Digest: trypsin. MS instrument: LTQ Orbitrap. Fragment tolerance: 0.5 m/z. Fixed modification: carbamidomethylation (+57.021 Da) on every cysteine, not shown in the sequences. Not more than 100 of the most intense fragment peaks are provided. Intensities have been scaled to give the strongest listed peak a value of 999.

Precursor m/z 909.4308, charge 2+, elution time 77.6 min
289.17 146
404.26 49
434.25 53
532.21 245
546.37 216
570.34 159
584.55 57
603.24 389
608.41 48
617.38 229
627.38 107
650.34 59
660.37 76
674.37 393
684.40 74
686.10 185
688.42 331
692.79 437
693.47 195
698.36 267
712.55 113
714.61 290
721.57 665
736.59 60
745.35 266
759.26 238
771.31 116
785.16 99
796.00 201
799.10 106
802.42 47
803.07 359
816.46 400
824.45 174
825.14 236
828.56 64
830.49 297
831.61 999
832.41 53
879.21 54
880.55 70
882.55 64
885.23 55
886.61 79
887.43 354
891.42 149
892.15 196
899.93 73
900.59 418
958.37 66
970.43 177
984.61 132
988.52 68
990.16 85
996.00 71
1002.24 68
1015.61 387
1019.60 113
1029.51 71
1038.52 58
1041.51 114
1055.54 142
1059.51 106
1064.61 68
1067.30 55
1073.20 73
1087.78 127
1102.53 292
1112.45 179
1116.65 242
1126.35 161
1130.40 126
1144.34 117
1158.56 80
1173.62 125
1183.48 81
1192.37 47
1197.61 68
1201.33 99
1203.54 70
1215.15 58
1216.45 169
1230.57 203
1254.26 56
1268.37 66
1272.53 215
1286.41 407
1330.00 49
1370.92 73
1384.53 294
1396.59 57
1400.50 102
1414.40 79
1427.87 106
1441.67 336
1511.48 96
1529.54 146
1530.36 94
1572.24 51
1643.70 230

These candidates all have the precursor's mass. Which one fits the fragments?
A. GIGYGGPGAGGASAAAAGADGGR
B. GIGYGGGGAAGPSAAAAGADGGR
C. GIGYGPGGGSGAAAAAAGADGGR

C, peptide GIGYGPGGGSGAAAAAAGADGGR. Matched b and y ions: 24 for A, 22 for B and 29 for C.

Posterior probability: 99%
Annotated peaks: 289.17 -> y(3) +GGR; 404.26 -> y(4) +D; 532.21 -> y(6) +GA; 603.24 -> y(7) +A; 674.37 -> y(8) +A; 745.35 -> y(9) +A; 816.46 -> y(10) +A; 887.43 -> y(11) +A; 958.37 -> y(12) +A; 1015.61 -> y(13) +G; 1102.53 -> y(14) +S; 1216.45 -> y(16) +GG; 686.10 -> y(18) 2+ +PG; 714.61 -> y(19) 2+ +G; 796.00 -> y(20) 2+ +Y; 824.45 -> y(21) 2+ +G; 1529.54 -> b(20); 1643.70 -> b(22) +GG; 698.36 -> b(9)-H2O; 1055.54 -> b(14)-H2O; 1197.61 -> b(16)-H2O; 1396.59 -> b(19)-H2O; 688.42 -> a(9); 900.59 -> parent-H2O 2+; 1530.36 -> b(20) isotope